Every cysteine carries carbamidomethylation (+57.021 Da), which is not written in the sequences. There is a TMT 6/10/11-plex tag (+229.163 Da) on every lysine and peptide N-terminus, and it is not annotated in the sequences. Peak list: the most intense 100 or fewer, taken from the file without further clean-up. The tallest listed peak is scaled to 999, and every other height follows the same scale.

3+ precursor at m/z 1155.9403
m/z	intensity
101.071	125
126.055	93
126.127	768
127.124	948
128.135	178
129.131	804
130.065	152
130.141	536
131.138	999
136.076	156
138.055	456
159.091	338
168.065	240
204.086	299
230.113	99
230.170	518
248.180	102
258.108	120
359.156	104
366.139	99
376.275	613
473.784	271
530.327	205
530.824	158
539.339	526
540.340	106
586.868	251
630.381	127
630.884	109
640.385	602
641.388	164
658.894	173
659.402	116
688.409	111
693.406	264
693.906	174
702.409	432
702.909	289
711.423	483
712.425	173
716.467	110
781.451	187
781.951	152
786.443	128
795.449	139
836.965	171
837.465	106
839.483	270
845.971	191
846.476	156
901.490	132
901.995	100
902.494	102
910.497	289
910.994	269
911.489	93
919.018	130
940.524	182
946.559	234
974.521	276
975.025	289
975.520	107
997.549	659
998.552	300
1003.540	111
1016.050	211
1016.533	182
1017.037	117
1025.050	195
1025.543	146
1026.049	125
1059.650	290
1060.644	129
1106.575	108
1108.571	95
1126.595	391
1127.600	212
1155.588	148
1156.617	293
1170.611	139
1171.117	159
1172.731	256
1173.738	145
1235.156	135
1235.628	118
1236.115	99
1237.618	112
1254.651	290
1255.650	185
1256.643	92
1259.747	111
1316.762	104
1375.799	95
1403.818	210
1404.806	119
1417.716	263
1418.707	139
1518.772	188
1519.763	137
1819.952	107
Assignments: 376.275 (y1), 539.339 (y2), 640.385 (y3), 711.423 (y4), 839.483 (y5), 940.524 (y6), 997.549 (y7), 1126.595 (y8), 1254.651 (y9), 1417.716 (y10), 1518.772 (y11), 716.467 (b2), 946.559 (b4), 473.784 (b4++), 1059.650 (b5), 530.327 (b5++), 1172.731 (b6), 586.868 (b6++), 1259.747 (b7), 630.381 (b7++), 1316.762 (b8), 658.894 (b8++), 1403.818 (b9), 702.409 (b9++), 795.449 (b10++), 845.971 (b11++), 1819.952 (b12), 910.497 (b12++), 974.521 (b13++), 1025.050 (b14++), 1106.575 (b15++), 1170.611 (b16++), 693.406 (y4-H2O), 1108.571 (y8-H2O), 1237.618 (y9-NH3), 786.443 (b10-H2O++), 836.965 (b11-H2O++), 901.490 (b12-H2O++), 1016.050 (b14-H2O++), 1016.533 (b14-NH3++), 230.113 (internal QT), 258.108 (internal EQ), 359.156 (internal TEQ), 101.071 (immonium Q), 136.076 (immonium Y), 159.091 (immonium W), 230.170 (tag ion), 126.127 (reporter ion), 127.124 (reporter ion), 128.135 (reporter ion), 129.131 (reporter ion), 130.141 (reporter ion), 131.138 (reporter ion), 530.824 (b5++ iso1), 540.340 (y2 iso1), 630.884 (b7++ iso1), 641.388 (y3 iso1), 659.402 (b8++ iso1), 702.909 (b9++ iso1), 712.425 (y4 iso1), 837.465 (b11-H2O++ iso1), 846.476 (b11++ iso1), 901.995 (b12-H2O++ iso1), 902.494 (b12-H2O++ iso2), 910.994 (b12++ iso1), 911.489 (b12++ iso2), 975.025 (b13++ iso1), 975.520 (b13++ iso2), 998.552 (y7 iso1), 1017.037 (b14-NH3++ iso1), 1025.543 (b14++ iso1), 1026.049 (b14++ iso2), 1060.644 (b5 iso1), 1127.600 (y8 iso1), 1171.117 (b16++ iso1), 1173.738 (b6 iso1), 1255.650 (y9 iso1), 1256.643 (y9 iso2), 1418.707 (y10 iso1), 1519.763 (y11 iso1)
Top hit: KETEILSGSWTEQTYQEGTQATYK, 99%
PTMs: only the fixed ones | Precursor mass error: +2.0 ppm | Bonds covered: 21 of 23 | Taxon: Bos taurus | Neutral mass: 3464.799 Da | Order not fixed by the main ion series: K1-E2, T3-E4

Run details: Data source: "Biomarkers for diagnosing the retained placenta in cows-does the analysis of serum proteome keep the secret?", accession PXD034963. organism=Bos taurus. Sample conditions: material: serum; time: 12-24 h after calving; mixed groups: retained placenta and physiologic puerperium samples plus pooled internal standard. The digestion used trypsin. Spectra were acquired on Q Exactive.